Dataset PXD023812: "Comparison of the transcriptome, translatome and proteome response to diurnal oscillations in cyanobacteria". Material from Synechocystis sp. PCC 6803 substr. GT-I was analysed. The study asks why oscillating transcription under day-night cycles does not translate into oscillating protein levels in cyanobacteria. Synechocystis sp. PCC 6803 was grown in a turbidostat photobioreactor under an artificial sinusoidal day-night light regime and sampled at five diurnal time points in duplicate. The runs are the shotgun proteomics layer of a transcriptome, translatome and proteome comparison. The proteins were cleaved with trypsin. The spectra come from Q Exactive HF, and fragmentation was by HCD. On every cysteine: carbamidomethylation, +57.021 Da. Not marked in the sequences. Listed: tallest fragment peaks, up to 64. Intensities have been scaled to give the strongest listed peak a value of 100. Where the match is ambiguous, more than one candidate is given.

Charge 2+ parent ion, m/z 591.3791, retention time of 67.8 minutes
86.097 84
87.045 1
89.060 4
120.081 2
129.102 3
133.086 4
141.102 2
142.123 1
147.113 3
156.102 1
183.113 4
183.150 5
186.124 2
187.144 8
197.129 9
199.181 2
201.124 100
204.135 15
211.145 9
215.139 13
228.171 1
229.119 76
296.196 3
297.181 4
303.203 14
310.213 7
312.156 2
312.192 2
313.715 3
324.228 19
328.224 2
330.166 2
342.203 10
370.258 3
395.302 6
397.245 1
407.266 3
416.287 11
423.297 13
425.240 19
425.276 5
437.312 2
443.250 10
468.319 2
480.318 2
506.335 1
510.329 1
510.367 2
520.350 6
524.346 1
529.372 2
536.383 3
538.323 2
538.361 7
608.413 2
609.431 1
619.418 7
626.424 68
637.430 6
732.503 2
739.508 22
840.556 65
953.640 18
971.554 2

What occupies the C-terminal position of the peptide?
Lysine, symbol K.

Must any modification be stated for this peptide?
None.

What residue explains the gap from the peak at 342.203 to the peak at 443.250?
The difference is 101.047, which corresponds to threonine (T), residue mass 101.048.

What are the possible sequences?
DLITLPLLVGK
Confidence: secure, 99%

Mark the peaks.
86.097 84 Imm-L/I
87.045 1 ?
89.060 4 ?
120.081 2 ?
129.102 3 y_1-H2O
133.086 4 ?
141.102 2 ?
142.123 1 ?
147.113 3 y_1
156.102 1 ?
183.113 4 ?
183.150 5 internal LP-CO
186.124 2 y_2-H2O
187.144 8 internal IT-CO
197.129 9 internal IT-H2O
199.181 2 ?
201.124 100 a_2
204.135 15 y_2
211.145 9 internal LP
215.139 13 internal IT
228.171 1 ?
229.119 76 b_2
296.196 3 ?
297.181 4 ?
303.203 14 y_3
310.213 7 internal LIT-H2O
312.156 2 ?
312.192 2 internal TLP
313.715 3 y_6^2
324.228 19 internal LPL
328.224 2 internal LIT
330.166 2 ?
342.203 10 b_3
370.258 3 y_7^2
395.302 6 ?
397.245 1 ?
407.266 3 ?
416.287 11 y_4
423.297 13 internal PLLV
425.240 19 b_4-H2O
425.276 5 internal ITLP
437.312 2 internal LPLL
443.250 10 b_4
468.319 2 y_9-H2O^2
480.318 2 internal PLLVG
506.335 1 ?
510.329 1 ?
510.367 2 ?
520.350 6 ?
524.346 1 ?
529.372 2 y_5
536.383 3 ?
538.323 2 b_5-H2O
538.361 7 ?
608.413 2 ?
609.431 1 ?
619.418 7 ?
626.424 68 y_6
637.430 6 ?
732.503 2 ?
739.508 22 y_7
840.556 65 y_8
953.640 18 y_9
971.554 2 ?

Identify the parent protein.
Slr0930 protein (slr0930, Q55502), residues 271 to 281.

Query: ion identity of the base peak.
The identity of the m/z 201.124 peak is a_2: the first 2 residues (DL), charge 1+, minus CO.

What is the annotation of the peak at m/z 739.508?
m/z 739.508 is y_7: the last 7 residues (LPLLVGK), charge 1+.